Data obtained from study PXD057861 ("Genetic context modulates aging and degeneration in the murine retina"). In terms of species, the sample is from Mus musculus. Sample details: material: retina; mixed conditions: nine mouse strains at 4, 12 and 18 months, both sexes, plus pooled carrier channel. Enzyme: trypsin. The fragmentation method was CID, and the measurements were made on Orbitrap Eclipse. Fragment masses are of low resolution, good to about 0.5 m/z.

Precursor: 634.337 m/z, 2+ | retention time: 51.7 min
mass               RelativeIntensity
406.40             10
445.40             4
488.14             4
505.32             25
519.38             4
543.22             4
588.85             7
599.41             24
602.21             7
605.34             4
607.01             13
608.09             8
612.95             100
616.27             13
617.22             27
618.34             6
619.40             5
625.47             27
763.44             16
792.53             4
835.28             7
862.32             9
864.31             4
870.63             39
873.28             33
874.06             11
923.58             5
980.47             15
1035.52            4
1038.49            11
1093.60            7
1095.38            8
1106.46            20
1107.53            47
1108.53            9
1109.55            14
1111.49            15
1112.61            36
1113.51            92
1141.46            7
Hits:
#1 (tmtpro)-TLDEC(cam)GLR (0.99)
Modifications: a TMTpro tag on the N-terminus and carbamidomethylation on C5
Formula: C46[13C]7H91N13[15N]2O18S
Share of listed intensity explained: 19%
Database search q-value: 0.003
Peptide ends: one end was not made by the enzyme
Residues whose order the peaks leave open: D3-E4
Explained peaks:
ion	m/z
precursor-H2O^2	625.47
y4	505.32
b4	763.44
b6	980.47
y5-H2O or b3-H2O	616.27
b1	406.40
y7	862.32
b7	1093.60
b5	923.58
b2	519.38